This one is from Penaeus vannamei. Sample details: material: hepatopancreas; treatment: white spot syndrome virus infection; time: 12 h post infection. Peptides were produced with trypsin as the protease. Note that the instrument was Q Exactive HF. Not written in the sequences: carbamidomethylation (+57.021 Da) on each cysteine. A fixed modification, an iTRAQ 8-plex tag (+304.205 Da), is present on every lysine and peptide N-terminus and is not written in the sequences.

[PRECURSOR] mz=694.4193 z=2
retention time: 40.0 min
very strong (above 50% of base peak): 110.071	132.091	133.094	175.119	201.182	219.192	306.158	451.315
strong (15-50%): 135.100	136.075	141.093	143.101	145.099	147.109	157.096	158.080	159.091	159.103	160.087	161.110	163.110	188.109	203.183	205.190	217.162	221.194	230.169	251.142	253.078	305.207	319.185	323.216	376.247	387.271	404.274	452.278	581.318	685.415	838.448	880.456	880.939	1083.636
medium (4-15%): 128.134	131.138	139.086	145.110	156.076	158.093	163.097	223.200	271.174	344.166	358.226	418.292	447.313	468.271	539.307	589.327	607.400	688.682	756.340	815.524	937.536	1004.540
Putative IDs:
1) FESLGVK (90%)
Modified residues: only the fixed ones
Calculated mass: 1386.8332 Da
Precursor mass error: -6.6 ppm
Cleavages seen: 5 of 6
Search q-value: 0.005
From protein: Lactoylglutathione lyase (C7M84_005519, A0A423THJ4)
Neutral mass: 1386.824 Da
Residues whose order the peaks leave open: S3-L4
Marked peaks: 451.315 y1, 452.278 b1, 581.318 b2, 607.400 y3, 685.415 precursor-H2O(2+), 838.448 b5, 937.536 b6